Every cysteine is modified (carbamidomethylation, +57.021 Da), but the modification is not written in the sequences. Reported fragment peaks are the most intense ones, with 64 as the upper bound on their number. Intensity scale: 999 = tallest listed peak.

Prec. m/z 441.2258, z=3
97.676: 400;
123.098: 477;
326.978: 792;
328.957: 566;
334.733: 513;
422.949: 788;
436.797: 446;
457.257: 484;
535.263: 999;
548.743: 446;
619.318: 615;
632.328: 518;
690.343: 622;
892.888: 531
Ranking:
1) GRGYTPADSNKR	90%
Calculated monoisotopic mass: 1320.6535 Da
Precursor mass error: +1.6 ppm
Backbone bonds with an ion: 3 of 11
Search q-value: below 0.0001
Source protein: DNA-directed RNA polymerase subunit alpha (rpoA, A0ABM5M3N7)
Residues: 145-156
Order not fixed by the main ion series: G1-T5, D8-R12
Assignments: b5 at 535.263, y5 at 619.318, b6 at 632.328, y6 at 690.343

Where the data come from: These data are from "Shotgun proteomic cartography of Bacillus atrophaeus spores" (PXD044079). Species: Bacillus atrophaeus ATCC 9372. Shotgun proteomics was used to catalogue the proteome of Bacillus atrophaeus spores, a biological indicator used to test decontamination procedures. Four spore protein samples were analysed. Sample conditions: strain: ATCC 9372; material: spores; extract: SDS-PAGE single band, trypsin digest. The sample was digested using trypsin. Spectra from Q Exactive HF.